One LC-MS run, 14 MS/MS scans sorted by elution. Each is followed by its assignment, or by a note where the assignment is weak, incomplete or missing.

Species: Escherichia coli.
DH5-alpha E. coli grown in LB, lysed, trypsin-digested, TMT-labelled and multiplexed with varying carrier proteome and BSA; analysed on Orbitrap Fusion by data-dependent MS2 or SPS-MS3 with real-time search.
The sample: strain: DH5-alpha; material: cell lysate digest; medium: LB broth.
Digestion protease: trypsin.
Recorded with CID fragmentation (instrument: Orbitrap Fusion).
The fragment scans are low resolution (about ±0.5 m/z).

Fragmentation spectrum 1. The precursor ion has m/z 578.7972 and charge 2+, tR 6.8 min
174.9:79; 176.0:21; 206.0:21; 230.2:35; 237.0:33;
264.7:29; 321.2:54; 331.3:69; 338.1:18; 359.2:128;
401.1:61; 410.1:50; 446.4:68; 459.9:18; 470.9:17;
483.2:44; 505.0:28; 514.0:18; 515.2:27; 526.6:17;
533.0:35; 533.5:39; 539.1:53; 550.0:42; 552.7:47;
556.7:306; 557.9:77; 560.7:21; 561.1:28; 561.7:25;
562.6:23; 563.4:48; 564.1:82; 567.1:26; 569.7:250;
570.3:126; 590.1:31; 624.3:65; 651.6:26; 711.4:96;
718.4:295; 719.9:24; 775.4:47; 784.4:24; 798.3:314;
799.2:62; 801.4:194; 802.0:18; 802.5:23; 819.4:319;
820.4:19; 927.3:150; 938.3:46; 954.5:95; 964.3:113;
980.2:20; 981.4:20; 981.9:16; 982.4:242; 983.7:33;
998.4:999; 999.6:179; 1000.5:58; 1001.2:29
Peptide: (+229.16)-ESSGQTYR (high, 99%)
Formula: C45[13C]4H78N13[15N]O18 | Theoretical neutral mass: 1155.5723 Da
Fragment assignments: 174.9: y(1) | 338.1: y(2) | 567.1: y(4) | 624.3: y(5) | 711.4: y(6) | 798.3: y(7) | 359.2: b(1) | 446.4: b(2) | 590.1: b(4) | 718.4: b(5) | 819.4: b(6) | 982.4: b(7) | 321.2: y(2)-NH3 | 515.2: b(3)-H2O | 801.4: b(6)-H2O | 964.3: b(7)-H2O | 954.5: a(7) | 569.7: parent-H2O++ | 799.2: y(7) isotope | 820.4: b(6) isotope

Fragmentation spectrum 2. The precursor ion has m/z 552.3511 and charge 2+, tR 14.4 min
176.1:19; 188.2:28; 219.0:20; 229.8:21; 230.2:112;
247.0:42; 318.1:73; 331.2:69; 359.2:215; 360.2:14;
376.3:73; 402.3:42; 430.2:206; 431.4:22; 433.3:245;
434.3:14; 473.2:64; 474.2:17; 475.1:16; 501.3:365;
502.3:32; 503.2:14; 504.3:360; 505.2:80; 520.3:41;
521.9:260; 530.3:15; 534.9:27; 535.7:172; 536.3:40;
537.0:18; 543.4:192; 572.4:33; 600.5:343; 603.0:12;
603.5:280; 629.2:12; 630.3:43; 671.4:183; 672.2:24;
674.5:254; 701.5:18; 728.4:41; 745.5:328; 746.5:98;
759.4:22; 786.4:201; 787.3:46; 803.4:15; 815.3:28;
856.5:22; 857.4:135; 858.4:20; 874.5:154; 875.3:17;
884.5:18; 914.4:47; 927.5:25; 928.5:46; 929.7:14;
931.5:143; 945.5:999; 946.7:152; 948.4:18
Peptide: (+229.16)-EAAVAGK(+229.16) (high, 99%)
Formula: C43[13C]8H88N10[15N]2O14 | Theoretical neutral mass: 1102.6752 Da
Fragment assignments: 376.3: y(1) | 433.3: y(2) | 504.3: y(3) | 603.5: y(4) | 674.5: y(5) | 745.5: y(6) | 359.2: b(1) | 430.2: b(2) | 501.3: b(3) | 600.5: b(4) | 671.4: b(5) | 331.2: a(1) | 402.3: a(2) | 473.2: a(3) | 572.4: a(4) | 543.4: parent-H2O++ | 360.2: b(1) isotope | 431.4: b(2) isotope | 434.3: y(2) isotope | 502.3: b(3) isotope | 505.2: y(3) isotope | 672.2: b(5) isotope | 746.5: y(6) isotope

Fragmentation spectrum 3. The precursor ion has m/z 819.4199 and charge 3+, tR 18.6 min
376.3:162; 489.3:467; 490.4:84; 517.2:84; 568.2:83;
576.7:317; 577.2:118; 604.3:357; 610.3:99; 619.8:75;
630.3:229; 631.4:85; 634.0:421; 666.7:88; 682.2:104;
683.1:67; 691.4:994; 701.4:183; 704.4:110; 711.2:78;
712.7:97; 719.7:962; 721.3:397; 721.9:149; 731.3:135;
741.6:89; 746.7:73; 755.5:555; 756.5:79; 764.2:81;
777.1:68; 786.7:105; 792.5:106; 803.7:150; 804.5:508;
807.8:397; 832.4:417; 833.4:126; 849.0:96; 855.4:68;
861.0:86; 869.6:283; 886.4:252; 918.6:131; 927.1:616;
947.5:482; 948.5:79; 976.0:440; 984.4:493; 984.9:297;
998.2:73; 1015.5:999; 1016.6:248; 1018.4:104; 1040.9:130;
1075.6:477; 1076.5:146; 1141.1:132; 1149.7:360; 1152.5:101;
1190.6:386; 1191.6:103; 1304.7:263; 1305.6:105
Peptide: (+229.16)-ESAIANAEHNDGADIDDLK(+229.16) (high, 99%)
Formula: C97[13C]8H168N26[15N]2O39 | Theoretical neutral mass: 2455.2233 Da
Fragment assignments: 376.3: y(1) | 604.3: y(3) | 832.4: y(5) | 947.5: y(6) | 1018.4: y(7) | 1075.6: y(8) | 1190.6: y(9) | 1304.7: y(10) | 721.3: y(11)++ | 517.2: b(3) | 630.3: b(4) | 701.4: b(5) | 886.4: b(7) | 1015.5: b(8) | 1152.5: b(9) | 576.7: b(9)++ | 634.0: b(10)++ | 691.4: b(11)++ | 719.7: b(12)++ | 755.5: b(13)++ | 927.1: b(16)++ | 984.4: b(17)++ | 489.3: y(2) or a(3) | 869.6: b(15)++ or y(14)-H2O++ | 631.4: b(4) isotope | 833.4: y(5) isotope | 948.5: y(6) isotope | 1016.6: b(8) isotope | 1076.5: y(8) isotope | 1191.6: y(9) isotope | 1305.6: y(10) isotope

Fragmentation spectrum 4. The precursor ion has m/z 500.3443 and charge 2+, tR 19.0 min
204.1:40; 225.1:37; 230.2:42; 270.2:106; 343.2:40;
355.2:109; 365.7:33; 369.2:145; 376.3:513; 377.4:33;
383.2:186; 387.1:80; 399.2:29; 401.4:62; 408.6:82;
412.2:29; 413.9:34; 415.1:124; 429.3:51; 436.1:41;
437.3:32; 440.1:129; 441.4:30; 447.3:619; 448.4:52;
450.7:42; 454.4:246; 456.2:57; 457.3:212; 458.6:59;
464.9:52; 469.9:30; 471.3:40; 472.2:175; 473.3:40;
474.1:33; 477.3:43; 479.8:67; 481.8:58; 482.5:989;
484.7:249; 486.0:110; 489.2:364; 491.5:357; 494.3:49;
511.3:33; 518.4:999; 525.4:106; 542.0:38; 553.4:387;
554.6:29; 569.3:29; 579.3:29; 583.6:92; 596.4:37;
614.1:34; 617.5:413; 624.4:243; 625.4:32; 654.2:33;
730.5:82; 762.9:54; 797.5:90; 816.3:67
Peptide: IGVLVAAK(+229.16) (high, 99%)
Formula: C44[13C]4H87N10[15N]O11 | Theoretical neutral mass: 998.6691 Da
Fragment assignments: 376.3: y(1) | 447.3: y(2) | 518.4: y(3) | 617.5: y(4) | 730.5: y(5) | 270.2: b(3) | 383.2: b(4) | 482.5: b(5) | 553.4: b(6) | 624.4: b(7) | 429.3: y(2)-H2O | 525.4: a(6) | 491.5: parent-H2O++ | 377.4: y(1) isotope | 448.4: y(2) isotope | 554.6: b(6) isotope | 625.4: b(7) isotope

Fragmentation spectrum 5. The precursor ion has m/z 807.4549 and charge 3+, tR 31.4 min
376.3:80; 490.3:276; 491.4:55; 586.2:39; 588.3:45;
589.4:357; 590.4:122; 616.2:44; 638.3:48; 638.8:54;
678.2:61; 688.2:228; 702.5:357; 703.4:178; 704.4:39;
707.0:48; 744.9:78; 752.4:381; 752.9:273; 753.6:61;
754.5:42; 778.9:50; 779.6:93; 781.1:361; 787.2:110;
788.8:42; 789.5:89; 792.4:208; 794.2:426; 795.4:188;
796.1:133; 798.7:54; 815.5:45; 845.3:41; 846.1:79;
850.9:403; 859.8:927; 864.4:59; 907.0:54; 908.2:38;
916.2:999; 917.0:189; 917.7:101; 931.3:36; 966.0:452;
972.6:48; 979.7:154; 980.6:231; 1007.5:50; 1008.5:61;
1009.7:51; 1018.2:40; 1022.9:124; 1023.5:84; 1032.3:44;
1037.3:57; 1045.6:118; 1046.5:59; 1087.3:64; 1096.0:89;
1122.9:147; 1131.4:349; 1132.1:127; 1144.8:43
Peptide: (+229.16)-TQ(+0.98)RPSTC(+57.02)NTVETLLVNK(+229.16) (low, 40%); alternatively (+229.16)-TQRPSTC(+57.02)N(+0.98)TVETLLVNK(+229.16) (very low, 35%); alternatively (+229.16)-TQRPSTC(+57.02)NTVETLLVNK(+229.16) with an M+1 precursor (very low, 20%)
Fragment assignments, assuming the first: 376.3: y(1) | 490.3: y(2) | 589.4: y(3) | 702.5: y(4) | 815.5: y(5) | 1045.6: y(7) | 1144.8: y(8) | 638.8: b(9)++ | 688.2: b(10)++ | 752.9: b(11)++ | 859.8: b(13)++ | 916.2: b(14)++ | 966.0: b(15)++ | 1022.9: b(16)++ | 850.9: b(13)-H2O++ | 491.4: y(2) isotope | 590.4: y(3) isotope | 703.4: y(4) isotope | 1046.5: y(7) isotope

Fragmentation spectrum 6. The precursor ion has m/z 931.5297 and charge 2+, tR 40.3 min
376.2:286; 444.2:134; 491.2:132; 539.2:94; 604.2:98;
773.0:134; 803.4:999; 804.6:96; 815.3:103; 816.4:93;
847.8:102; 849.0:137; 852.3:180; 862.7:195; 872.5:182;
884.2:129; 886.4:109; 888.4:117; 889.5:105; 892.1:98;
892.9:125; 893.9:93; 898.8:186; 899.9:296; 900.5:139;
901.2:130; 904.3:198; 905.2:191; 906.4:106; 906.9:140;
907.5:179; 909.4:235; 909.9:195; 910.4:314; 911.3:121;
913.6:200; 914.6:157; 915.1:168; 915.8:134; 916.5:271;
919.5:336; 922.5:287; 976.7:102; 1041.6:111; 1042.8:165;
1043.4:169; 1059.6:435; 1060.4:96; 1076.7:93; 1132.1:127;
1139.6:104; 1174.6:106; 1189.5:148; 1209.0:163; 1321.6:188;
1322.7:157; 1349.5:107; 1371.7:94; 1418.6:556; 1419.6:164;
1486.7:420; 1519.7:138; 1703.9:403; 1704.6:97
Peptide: (+229.16)-LTPFDQQQALDK(+229.16) (high, 99%)
Formula: C78[13C]8H138N18[15N]2O25 | Theoretical neutral mass: 1861.0351 Da
Fragment assignments: 376.2: y(1) | 491.2: y(2) | 604.2: y(3) | 1059.6: y(7) | 1174.6: y(8) | 1321.6: y(9) | 1418.6: y(10) | 1519.7: y(11) | 444.2: b(2) | 1371.7: b(10) | 1486.7: b(11) | 803.4: y(5) or b(5) | 922.5: parent-H2O++ | 1322.7: y(9) isotope | 1419.6: y(10) isotope

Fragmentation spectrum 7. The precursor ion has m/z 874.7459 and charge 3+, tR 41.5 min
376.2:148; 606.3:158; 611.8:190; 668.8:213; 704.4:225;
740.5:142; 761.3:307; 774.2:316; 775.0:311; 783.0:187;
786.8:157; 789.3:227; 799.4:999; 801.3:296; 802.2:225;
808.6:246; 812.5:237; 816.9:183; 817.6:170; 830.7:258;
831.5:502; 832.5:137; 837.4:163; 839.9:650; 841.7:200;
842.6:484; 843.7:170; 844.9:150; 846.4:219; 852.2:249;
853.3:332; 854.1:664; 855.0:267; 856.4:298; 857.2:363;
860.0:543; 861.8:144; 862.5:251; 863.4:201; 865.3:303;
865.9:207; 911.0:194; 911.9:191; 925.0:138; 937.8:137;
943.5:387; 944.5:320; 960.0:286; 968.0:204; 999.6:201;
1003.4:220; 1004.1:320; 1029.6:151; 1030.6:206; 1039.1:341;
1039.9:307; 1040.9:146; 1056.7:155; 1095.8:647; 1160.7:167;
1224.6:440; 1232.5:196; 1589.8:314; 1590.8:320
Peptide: (+229.16)-C(+57.02)HC(+57.02)GNFGC(+57.02)LETIAANAAIEQR with an M+1 precursor (low, 50%); alternatively (+229.16)-C(+57.02)HC(+57.02)GN(+0.98)FGC(+57.02)LETIAANAAIEQR (very low, 25%); alternatively (+229.16)-C(+57.02)HC(+57.02)GNFGC(+57.02)LETIAAN(+0.98)AAIEQR (very low, 15%); alternatively (+229.16)-C(+57.02)HC(+57.02)GNFGC(+57.02)LETIAANAAIEQ(+0.98)R (very low, 5%)
The extra dalton could be deamidation or an isotope peak.
Fragment assignments, assuming the first: 801.3: y(7) | 943.5: y(9) | 1056.7: y(10) | 611.8: b(8)++ | 839.9: b(12)++ | 911.0: b(14)++ | 1003.4: b(16)++ | 1039.1: b(17)++ | 1095.8: b(18)++ | 1224.6: b(20)++ | 968.0: b(15)++ or y(18)++

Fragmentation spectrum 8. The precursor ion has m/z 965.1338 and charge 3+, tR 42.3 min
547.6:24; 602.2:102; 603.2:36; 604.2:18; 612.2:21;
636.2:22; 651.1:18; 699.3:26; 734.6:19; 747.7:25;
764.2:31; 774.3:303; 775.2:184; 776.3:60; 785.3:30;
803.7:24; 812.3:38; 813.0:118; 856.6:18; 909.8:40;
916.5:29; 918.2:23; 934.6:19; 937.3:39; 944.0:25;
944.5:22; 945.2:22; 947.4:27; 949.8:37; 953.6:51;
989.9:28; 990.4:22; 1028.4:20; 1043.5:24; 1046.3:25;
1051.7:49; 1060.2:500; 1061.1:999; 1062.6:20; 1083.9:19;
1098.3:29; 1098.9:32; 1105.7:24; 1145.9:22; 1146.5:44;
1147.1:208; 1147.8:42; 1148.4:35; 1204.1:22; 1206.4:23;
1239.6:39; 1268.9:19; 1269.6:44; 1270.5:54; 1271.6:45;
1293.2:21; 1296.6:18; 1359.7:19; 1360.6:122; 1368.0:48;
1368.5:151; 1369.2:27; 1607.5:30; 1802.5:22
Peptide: (+229.16)-QEDGDYRESWQPQQMSPLALER with an M+1 precursor (low, 50%); alternatively (+229.16)-QEDGDYRESWQPQQ(+0.98)MSPLALER (very low, 15%); alternatively (+229.16)-QEDGDYRESWQ(+0.98)PQQMSPLALER (very low, 10%); alternatively (+229.16)-QEDGDYRESWQPQ(+0.98)QMSPLALER (very low, 5%)
Fragment assignments, assuming the first: 785.3: y(7) | 916.5: y(8) | 1269.6: y(11) | 699.3: y(12)++ | 1060.2: y(17)++ | 1145.9: y(19)++ | 602.2: b(3) | 774.3: b(5) | 937.3: b(6) | 812.3: b(11)++ | 603.2: b(3) isotope | 775.2: b(5) isotope

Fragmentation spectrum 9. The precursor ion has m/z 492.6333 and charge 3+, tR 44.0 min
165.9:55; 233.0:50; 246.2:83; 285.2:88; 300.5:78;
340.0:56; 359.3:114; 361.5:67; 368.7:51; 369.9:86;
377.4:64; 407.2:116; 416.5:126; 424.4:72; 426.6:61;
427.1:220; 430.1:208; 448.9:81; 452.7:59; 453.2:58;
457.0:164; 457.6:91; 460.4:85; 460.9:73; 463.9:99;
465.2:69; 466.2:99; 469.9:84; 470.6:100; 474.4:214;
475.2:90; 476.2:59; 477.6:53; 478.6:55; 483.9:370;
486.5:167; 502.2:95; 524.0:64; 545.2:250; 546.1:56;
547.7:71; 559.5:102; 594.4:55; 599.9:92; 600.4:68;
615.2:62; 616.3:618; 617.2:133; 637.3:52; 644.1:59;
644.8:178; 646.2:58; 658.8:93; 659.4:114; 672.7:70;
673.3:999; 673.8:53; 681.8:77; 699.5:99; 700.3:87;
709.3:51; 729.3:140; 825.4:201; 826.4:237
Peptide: K(+229.16)LEFLAADALR (medium, 80%)
Fragment assignments: 359.3: y(3) | 474.4: y(4) | 545.2: y(5) | 616.3: y(6) | 729.3: y(7) | 600.4: b(3) | 466.2: b(6)++ | 502.2: b(7)++ | 559.5: b(8)++ | 453.2: b(2)-H2O | 475.2: y(4) isotope | 546.1: y(5) isotope | 617.2: y(6) isotope

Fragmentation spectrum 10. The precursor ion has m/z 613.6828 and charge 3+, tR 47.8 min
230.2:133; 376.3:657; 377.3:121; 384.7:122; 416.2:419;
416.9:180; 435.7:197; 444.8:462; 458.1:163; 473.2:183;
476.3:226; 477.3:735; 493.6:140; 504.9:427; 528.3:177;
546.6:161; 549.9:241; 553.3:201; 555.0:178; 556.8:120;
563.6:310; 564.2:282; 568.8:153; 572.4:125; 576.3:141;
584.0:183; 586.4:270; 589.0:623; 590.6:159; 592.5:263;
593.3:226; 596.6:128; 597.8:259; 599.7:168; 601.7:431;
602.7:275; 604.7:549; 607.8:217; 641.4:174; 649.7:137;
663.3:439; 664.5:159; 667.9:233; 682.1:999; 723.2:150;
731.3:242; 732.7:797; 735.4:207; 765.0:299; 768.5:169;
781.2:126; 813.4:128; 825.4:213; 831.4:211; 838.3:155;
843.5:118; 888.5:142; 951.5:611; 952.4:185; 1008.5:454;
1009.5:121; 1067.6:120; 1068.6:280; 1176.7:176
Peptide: (+229.16)-PYYQGIGPAWTK(+229.16) (high, 99%)
Formula: C83[13C]8H133N17[15N]2O21 | Theoretical neutral mass: 1838.0133 Da
Fragment assignments: 376.3: y(1) | 477.3: y(2) | 663.3: y(3) | 831.4: y(5) | 416.2: y(5)++ | 888.5: y(6) | 444.8: y(6)++ | 838.3: b(5) | 951.5: b(6) | 476.3: b(6)++ | 1008.5: b(7) | 504.9: b(7)++ | 553.3: b(8)++ | 1176.7: b(9) | 589.0: b(9)++ | 682.1: b(10)++ | 732.7: b(11)++ | 813.4: y(5)-H2O | 607.8: parent-H2O+++ | 377.3: y(1) isotope | 664.5: y(3) isotope | 952.4: b(6) isotope | 1009.5: b(7) isotope

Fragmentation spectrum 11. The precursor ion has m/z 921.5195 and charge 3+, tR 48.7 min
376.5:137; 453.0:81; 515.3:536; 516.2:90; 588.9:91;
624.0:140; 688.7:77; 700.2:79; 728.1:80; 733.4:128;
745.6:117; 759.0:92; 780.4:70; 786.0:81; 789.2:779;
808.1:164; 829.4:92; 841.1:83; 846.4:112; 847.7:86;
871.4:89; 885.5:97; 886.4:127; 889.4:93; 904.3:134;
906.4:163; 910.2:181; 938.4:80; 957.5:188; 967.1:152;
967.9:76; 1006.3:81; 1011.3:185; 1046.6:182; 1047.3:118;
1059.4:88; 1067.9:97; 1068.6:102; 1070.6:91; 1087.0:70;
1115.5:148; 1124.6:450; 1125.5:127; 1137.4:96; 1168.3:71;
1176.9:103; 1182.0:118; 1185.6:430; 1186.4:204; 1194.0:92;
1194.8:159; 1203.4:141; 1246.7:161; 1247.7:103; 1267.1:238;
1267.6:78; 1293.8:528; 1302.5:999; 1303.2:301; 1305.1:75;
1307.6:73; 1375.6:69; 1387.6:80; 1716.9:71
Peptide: (+229.16)-GLDINSGALDSN(+0.98)EAEAEIK(+229.16)K(+229.16) (low, 60%); alternatively (+229.16)-GLDINSGALDSNEAEAEIK(+229.16)K(+229.16) with an M+1 precursor (very low, 25%)
The extra dalton could be deamidation or an isotope peak.
Fragment assignments, assuming the first: 733.4: y(2) | 846.4: y(3) | 1046.6: y(5) | 1246.7: y(7) | 624.0: y(7)++ | 688.7: y(8)++ | 789.2: y(10)++ | 1011.3: y(15)++ | 1067.9: y(16)++ | 1124.6: y(17)++ | 1182.0: y(18)++ | 515.3: b(3) | 829.4: b(6) | 886.4: b(7) | 957.5: b(8) | 1070.6: b(9) | 1185.6: b(10) | 1387.6: b(12) | 759.0: b(13)++ | 1716.9: b(15) | 1194.0: b(19)++ | 780.4: y(10)-H2O++ | 1115.5: y(17)-H2O++ | 885.5: b(16)-H2O++ | 516.2: b(3) isotope | 1247.7: y(7) isotope

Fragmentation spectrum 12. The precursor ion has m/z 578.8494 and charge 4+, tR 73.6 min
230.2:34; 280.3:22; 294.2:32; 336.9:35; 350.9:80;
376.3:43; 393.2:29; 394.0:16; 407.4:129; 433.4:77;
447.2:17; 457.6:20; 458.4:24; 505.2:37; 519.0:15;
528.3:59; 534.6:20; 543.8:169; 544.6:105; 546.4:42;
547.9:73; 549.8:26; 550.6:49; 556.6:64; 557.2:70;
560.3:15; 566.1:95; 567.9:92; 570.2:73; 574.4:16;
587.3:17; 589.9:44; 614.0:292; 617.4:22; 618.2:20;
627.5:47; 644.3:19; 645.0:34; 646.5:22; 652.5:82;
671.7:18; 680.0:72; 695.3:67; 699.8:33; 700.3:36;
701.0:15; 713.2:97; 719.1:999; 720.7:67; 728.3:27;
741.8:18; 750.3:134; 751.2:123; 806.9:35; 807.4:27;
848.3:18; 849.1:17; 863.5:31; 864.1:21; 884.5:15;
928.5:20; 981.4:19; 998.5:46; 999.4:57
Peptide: no reliable match

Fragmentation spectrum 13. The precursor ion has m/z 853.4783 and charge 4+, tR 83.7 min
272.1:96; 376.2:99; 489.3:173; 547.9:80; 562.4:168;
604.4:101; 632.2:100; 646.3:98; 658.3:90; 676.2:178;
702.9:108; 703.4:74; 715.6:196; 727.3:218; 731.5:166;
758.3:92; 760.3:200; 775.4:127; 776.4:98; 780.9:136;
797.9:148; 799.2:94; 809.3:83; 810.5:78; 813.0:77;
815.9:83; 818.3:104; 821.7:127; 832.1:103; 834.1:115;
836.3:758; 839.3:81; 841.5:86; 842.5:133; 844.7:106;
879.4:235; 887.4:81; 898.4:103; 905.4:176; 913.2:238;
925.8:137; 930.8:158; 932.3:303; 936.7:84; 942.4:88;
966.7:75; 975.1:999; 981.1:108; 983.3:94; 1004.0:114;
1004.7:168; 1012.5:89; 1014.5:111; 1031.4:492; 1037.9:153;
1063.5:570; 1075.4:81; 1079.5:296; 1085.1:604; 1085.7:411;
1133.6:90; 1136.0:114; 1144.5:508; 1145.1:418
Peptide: no reliable match

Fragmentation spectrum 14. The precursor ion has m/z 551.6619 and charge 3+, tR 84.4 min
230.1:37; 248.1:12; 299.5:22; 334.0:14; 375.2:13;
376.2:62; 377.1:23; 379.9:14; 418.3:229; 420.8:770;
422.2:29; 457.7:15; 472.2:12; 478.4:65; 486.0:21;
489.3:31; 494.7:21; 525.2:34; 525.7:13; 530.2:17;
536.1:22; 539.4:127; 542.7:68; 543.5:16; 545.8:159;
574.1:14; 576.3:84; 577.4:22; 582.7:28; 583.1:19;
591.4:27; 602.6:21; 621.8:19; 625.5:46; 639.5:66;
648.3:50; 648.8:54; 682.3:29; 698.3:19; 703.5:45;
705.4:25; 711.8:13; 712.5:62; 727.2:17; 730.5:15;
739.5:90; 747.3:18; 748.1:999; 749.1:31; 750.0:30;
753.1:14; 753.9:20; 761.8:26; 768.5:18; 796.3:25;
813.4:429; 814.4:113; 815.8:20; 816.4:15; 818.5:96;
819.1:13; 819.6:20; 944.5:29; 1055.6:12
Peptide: (+229.16)-QNLLDIESLK(+229.16) plus a sodium ion in place of a proton (+21.982 Da), site not determined (fairly high, 90%)
Fragment assignments: 376.2: y(1) | 489.3: y(2) | 576.3: y(3) | 420.8: y(5)++ | 478.4: y(6)++ | 591.4: y(8)++ | 648.3: y(9)++ | 813.4: b(5) | 539.4: b(7)++ | 545.8: parent-H2O+++ | 377.1: y(1) isotope | 577.4: y(3) isotope | 814.4: b(5) isotope